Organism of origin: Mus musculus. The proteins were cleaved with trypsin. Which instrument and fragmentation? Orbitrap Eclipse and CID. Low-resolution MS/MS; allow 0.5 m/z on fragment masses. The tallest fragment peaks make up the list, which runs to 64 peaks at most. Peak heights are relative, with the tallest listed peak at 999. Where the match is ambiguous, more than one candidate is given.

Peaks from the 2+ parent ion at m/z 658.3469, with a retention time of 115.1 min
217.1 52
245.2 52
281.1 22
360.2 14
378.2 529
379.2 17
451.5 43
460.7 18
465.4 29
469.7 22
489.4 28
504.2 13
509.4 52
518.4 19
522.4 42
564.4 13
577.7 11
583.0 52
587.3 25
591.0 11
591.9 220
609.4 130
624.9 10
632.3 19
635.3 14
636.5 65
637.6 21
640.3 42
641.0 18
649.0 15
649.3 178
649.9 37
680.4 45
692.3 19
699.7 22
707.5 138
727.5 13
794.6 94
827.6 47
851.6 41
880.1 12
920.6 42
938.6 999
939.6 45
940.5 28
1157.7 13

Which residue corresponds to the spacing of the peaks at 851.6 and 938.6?
Difference 87.0, in line with serine (S) (residue mass 87.0).

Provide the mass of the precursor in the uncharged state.
1314.679 Da, where the mass equals 2 times (m/z − 1.00728).

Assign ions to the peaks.
378.2 y3 +PFD, 465.4 y4 +S, 522.4 y5 +G, 609.4 y6 +S, 680.4 y7 +A, 827.6 y8 +F, 489.4 b2 +[TMTpro]-AI, 636.5 b3 +F, 707.5 b4 +A, 794.6 b5 +S, 851.6 b6 +G, 938.6 b7 +S, 920.6 b7-H2O, 649.3 precursor-H2O++, 379.2 y3 13C, 637.6 b3 13C, 939.6 b7 13C

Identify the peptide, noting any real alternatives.
1. [TMTpro]-AIFASGSPFD | 99%

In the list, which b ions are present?
b2, b3, b4, b5, b6 and b7.

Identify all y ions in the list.
y3, y4, y5, y6, y7 and y8.

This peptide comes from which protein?
NADP-dependent malic enzyme (Me1, P06801), residues 428 to 437.